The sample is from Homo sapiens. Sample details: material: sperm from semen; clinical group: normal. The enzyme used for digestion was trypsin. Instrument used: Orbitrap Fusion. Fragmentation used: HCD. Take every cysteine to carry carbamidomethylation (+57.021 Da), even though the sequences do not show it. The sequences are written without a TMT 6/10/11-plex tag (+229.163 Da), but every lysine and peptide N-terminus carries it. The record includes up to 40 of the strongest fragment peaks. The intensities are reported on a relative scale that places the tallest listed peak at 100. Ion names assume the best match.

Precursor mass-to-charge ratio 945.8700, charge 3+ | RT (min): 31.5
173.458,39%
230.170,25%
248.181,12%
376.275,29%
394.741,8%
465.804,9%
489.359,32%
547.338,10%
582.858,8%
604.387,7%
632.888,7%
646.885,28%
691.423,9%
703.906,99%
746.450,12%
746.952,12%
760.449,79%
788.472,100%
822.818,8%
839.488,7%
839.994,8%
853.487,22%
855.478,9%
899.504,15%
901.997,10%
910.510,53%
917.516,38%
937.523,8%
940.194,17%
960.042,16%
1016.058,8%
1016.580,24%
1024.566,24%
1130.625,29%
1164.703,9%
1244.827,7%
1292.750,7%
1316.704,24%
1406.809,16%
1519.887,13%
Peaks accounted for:
376.275,y1 +K
489.359,y2 +L
604.387,y3 +D
691.423,y4 +S
788.472,y5 +P
394.741,y5++
917.516,y6 +E
1016.580,y7 +V
1130.625,y8 +N
1316.704,y9 +W
465.804,b4++
547.338,b5++ +Y
1164.703,b6 +A
582.858,b6++
646.885,b7++ +Q
1406.809,b8 +N
703.906,b8++
1519.887,b9 +I
760.449,b9++
853.487,b10++ +W
910.510,b11++ +N
960.042,b12++ +V
1024.566,b13++ +E
899.504,y6-H2O
901.997,b11-NH3++
1016.058,b13-NH3++
940.194,prec-NH3+++
230.170,intact tag
Best candidate: TIKEYAQNIWNVEPSDLK [high]
PTMs: only the fixed ones | Error: +3.3 ppm | Source protein: Glycogen phosphorylase, liver form (PYGL, P06737) | Protein positions: 817-834 | Taxon: Homo sapiens | Order not fixed by the main ion series: T1-E4